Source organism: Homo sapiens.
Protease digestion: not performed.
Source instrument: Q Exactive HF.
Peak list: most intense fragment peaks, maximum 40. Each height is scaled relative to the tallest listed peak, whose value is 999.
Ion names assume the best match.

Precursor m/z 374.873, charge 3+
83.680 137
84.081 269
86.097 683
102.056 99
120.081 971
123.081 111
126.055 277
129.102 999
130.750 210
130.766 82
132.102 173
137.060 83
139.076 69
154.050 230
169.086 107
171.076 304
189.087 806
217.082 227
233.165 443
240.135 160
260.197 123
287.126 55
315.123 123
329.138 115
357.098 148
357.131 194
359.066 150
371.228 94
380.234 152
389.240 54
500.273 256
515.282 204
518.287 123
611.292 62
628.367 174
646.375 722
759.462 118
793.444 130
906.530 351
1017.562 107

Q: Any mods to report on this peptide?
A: Nope.

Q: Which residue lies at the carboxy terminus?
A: L/I = leucine or isoleucine.

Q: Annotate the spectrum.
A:
84.081	K-NH3 immonium
86.097	L/I immonium
102.056	E immonium
120.081	F immonium
132.102	y1
189.087	a2
217.082	b2
260.197	y2
371.228	y3-H2O
380.234	y6++
389.240	y3
500.273	y4-H2O
515.282	internal KEEK
518.287	y4
628.367	y5-H2O
646.375	y5
759.462	y6
906.530	y7
1017.562	y8-H2O

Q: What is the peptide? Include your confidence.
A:
1. SEFLKEEKL	firm, 99%

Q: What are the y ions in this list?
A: y1, y2, y3, y4, y5, y6 and y7.

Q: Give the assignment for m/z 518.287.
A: mz=518.287; ion=y4; description=the last 4 residues (EEKL), charge 1+

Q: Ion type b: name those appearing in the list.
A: b2.